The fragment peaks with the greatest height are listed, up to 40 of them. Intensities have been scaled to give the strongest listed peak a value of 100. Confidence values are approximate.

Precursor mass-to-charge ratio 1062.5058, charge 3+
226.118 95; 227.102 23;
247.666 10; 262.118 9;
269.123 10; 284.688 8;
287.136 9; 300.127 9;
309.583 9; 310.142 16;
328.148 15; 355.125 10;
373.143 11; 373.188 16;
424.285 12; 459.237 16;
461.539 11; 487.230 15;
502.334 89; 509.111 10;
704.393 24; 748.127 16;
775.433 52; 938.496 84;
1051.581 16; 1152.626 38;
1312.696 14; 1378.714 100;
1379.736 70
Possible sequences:
* AQSYSNEELNNAPQFNPETLYASDTLIR (confidence 90%)
Molecular formula: C138H209N37O50
Calculated mass: 3184.4949 Da
Matched intensity: 75%
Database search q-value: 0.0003
Measured neutral mass: 3184.496 Da
Annotated peaks: 502.334 = y4, 704.393 = y6, 775.433 = y7, 938.496 = y8, 1051.581 = y9, 1152.626 = y10, 1378.714 = y12, 287.136 = b3, 269.123 = b3-H2O, 226.118 = internal PQ, 227.102 = internal PE, 262.118 = internal FN, 310.142 = internal PET-H2O, 328.148 = internal PET, 373.188 = internal PQF, 487.230 = internal PQFN

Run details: Digestion enzyme: trypsin. Tandem mass spectra were obtained by HCD.